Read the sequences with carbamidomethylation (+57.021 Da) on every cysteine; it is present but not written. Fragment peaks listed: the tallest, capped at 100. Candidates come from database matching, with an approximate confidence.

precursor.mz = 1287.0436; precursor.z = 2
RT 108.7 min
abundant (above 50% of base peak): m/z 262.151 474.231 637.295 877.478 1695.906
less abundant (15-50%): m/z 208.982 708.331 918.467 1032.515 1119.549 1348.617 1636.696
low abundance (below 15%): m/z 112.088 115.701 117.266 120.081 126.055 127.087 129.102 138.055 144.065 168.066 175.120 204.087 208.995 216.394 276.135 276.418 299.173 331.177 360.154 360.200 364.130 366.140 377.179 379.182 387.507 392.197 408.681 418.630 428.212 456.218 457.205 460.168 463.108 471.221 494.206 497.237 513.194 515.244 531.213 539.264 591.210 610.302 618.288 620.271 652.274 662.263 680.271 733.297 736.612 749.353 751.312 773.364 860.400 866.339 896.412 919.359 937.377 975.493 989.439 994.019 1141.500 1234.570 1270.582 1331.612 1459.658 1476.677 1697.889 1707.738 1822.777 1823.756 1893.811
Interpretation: AGFMSGEADACQNDSGGPLAYPDSR
Reliability: 0.99
Next best: none
Modified residues: only the fixed ones; Monoisotopic mass: 2572.0595 Da; Intensity explained: 62%; Bond coverage: 19 of 24
Fragment ions:
| m/z | ion |
|---|---|
| 175.120 | y1 |
| 262.151 | y2 |
| 377.179 | y3 |
| 474.231 | y4 |
| 637.295 | y5 |
| 708.331 | y6 |
| 918.467 | y8 |
| 975.493 | y9 |
| 1032.515 | y10 |
| 1119.549 | y11 |
| 1234.570 | y12 |
| 1348.617 | y13 |
| 1476.677 | y14 |
| 1636.696 | y15 |
| 1707.738 | y16 |
| 1822.777 | y17 |
| 1893.811 | y18 |
| 276.135 | b3 |
| 494.206 | b5 |
| 680.271 | b7 |
| 751.312 | b8 |
| 866.339 | b9 |
| 937.377 | b10 |
| 360.154 | y3-17 |
| 456.218 | y4-18 |
| 457.205 | y4-17 |
| 620.271 | y5-17 |
| 1459.658 | y14-17 |
| 662.263 | b7-18 |
| 733.297 | b8-18 |
| 919.359 | b10-18 |
| 652.274 | a7 |
| 112.088 | immonium R-17 |
| 120.081 | immonium F |

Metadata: Sample origin: Homo sapiens. Sample details: material: stimulated saliva; extract: LysC and trypsin digest; method: nano-LC C18 reversed phase, Q Exactive HF, top12 DDA HCD. Fragmentation by HCD.